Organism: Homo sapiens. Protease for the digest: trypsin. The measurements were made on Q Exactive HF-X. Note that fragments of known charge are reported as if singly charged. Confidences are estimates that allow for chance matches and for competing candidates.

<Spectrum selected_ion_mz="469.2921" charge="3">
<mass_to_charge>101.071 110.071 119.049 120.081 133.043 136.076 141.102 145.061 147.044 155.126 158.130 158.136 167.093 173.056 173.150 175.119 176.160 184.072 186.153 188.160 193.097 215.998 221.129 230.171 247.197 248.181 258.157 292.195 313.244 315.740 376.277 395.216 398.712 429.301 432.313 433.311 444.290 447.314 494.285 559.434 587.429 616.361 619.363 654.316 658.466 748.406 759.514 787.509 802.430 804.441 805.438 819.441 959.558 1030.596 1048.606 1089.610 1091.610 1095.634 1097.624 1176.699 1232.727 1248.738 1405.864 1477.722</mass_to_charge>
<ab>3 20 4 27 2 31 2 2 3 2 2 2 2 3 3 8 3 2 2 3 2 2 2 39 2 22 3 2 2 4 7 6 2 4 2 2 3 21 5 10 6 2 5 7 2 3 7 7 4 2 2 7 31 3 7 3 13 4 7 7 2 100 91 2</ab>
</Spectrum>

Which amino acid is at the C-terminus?
Lysine, symbol K.

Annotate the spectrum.
- 376.277: y1
- 447.314: y2
- 619.363: y4
- 748.406: y5
- 819.441: y6
- 587.429: b1
- 658.466: b2
- 787.509: b3
- 959.558: b5
- 1030.596: b6
- 429.301: y2-H2O
- 559.434: a1
- 759.514: a3
- 1405.864: p
- 230.171: whole tag

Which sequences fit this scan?
[TMT6plex]-K[TMT6plex]AEGDAK[TMT6plex]
Match probability: 98%

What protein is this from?
Non-histone chromosomal protein HMG-17 (HMGN2, P05204), residues 5 to 11.